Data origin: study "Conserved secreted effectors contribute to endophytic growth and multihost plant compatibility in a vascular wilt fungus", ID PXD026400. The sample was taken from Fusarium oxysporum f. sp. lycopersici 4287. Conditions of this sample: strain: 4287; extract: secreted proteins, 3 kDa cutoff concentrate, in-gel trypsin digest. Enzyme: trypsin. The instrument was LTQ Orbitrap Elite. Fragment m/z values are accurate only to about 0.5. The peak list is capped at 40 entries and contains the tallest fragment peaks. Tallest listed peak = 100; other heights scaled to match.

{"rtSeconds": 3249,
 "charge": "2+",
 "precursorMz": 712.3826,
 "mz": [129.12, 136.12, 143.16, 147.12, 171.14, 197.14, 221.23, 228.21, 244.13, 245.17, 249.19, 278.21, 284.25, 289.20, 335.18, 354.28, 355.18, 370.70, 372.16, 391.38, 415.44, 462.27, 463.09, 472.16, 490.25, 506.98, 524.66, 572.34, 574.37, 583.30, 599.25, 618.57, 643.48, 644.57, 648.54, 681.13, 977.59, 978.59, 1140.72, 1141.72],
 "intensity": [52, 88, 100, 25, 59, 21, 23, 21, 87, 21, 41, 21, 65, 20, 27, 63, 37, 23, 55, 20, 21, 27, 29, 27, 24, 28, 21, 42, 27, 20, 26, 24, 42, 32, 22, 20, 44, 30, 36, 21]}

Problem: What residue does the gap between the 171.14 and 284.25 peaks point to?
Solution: A difference of 113.11 is observed; it matches leucine or isoleucine (L/I), residue mass 113.08.

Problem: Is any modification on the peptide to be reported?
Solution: No, there is none to report.

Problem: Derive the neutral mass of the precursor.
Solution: Subtract 1.00728 from the m/z and multiply the result by 2: 1422.751 Da.

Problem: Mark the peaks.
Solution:
129.12,y1-H2O
136.12,Y immonium
143.16,a2
147.12,y1
171.14,b2
244.13,y2
284.25,b3
354.28,y3-H2O
372.16,y3
572.34,y5
618.57,b6 or y11-H2O 2+
643.48,y6
977.59,y9
978.59,y9 M+1
1140.72,y10
1141.72,y10 M+1

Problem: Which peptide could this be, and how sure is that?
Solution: GIIYGNYATVQPK
Reliability: confident, 99%

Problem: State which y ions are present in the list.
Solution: y1, y2, y3, y5, y6, y9 and y10.